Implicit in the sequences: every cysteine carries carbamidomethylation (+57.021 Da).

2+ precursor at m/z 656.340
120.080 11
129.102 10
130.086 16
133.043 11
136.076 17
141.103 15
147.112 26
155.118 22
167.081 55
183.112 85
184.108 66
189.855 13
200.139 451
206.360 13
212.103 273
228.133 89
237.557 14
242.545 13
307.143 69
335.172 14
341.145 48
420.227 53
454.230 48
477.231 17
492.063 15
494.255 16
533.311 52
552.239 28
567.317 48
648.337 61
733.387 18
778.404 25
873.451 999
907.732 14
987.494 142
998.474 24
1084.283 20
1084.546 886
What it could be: {"NLPNPQDLLCK": 0.99}
Modifications: only the fixed ones
Formula: C56H94N16O18S
From protein: Programmed cell death protein 2 (LOC113495119, A0A7E5VML1)
Organism: Trichoplusia ni
Precursor neutral mass: 1310.665 Da
Order taken from the database: N1-L2, P5-Q6
Fragment ions: 129.102 y1-H2O, 130.086 y1-NH3, 133.043 imm C(cam), 147.112 y1, 184.108 internal-PN-CO, 200.139 a2, 212.103 internal-PN, 228.133 b2, 307.143 y2, 341.145 internal-PQD, 420.227 y3, 454.230 internal-PQDL, 494.255 y8(2+), 533.311 y4, 552.239 internal-PNPQD, 567.317 internal-PQDLL, 648.337 y5, 873.451 y7, 987.494 y8, 1084.546 y9

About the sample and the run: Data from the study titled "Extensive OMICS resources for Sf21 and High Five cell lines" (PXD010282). The study covers Spodoptera frugiperda and Trichoplusia ni. Experimental condition: strain: High Five; material: cells; extract: tryptic peptides, high pH reversed-phase prefractionated; method: MaxQuant Andromeda peak list, HCD FTMS. Protein cleavage by trypsin. Where isotope peaks gave a fragment's charge, it was converted to its singly charged m/z.